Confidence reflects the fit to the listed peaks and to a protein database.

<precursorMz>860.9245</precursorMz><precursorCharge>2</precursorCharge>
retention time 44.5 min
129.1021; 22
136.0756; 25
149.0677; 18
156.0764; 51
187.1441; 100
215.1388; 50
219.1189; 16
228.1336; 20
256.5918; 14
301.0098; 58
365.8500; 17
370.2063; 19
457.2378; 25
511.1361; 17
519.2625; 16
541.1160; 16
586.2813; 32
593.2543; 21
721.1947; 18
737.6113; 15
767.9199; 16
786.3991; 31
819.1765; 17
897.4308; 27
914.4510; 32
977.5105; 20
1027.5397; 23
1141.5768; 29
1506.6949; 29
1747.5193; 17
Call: TLSDYNIQK(+72.02)ESTLH
Estimated confidence: high, 90%
Modifications: lactylation on K9 | Precursor mass error: +1.7 ppm | Cleavage: one end was not made by the enzyme | Order not fixed by the main ion series: T1-L2, S3-Y5, T12-L13
Annotated peaks:
m/z 136.0756: immonium Y
m/z 156.0764: y1
m/z 187.1441: a2
m/z 215.1388: b2
m/z 228.1336: internal NI
m/z 370.2063: y3
m/z 457.2378: y4
m/z 586.2813: y5
m/z 786.3991: y6
m/z 897.4308: y7-NH3
m/z 914.4510: y7
m/z 1027.5397: y8
m/z 1141.5768: y9
m/z 1506.6949: y12

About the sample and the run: organism=Frankliniella sp. BIOUG14947-G11. Whole thrips ground in liquid nitrogen, urea lysis, TCA precipitation, trypsin digestion, anti-L-lactyllysine antibody immunoaffinity enrichment; nanoLC reversed-phase C18, 60 min gradient, Orbitrap data-dependent MS/MS (HCD). Sample details: material: whole insect; extract: anti-lactyllysine immunoaffinity enrichment. Digestion enzyme: trypsin. Fragmentation by HCD; spectra measured on Q Exactive HF.